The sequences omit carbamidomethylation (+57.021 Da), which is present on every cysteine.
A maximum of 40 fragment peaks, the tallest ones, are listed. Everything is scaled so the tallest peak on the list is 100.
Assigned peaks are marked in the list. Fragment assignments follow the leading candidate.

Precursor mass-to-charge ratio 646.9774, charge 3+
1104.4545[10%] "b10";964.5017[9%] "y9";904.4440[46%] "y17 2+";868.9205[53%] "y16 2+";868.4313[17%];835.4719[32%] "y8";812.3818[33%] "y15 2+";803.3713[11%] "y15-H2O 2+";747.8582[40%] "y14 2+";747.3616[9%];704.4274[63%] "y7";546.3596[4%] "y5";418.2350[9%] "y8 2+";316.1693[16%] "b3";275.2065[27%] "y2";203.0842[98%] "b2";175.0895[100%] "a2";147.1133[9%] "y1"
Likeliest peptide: MALEGKDDN[+0.9840]EMGTTAVKK (prob. 90%)
Molecular formula: C79H135N21O31S2 | Mass error: +1.5 ppm | Intensity explained: 96% | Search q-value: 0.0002 | Residues whose order the peaks leave open: G5-N9, G12-T13, T14-V16

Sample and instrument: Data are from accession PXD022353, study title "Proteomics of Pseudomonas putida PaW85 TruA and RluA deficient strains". Sample species: Pseudomonas putida KT2440. The sample: strain: PaW85 (KT2440 isogenic); material: whole cells; genotype: rluA deletion; medium: M9 glucose + casamino acids; time: mid-log phase. Cleavage enzyme: trypsin. These spectra were measured on LTQ Orbitrap XL.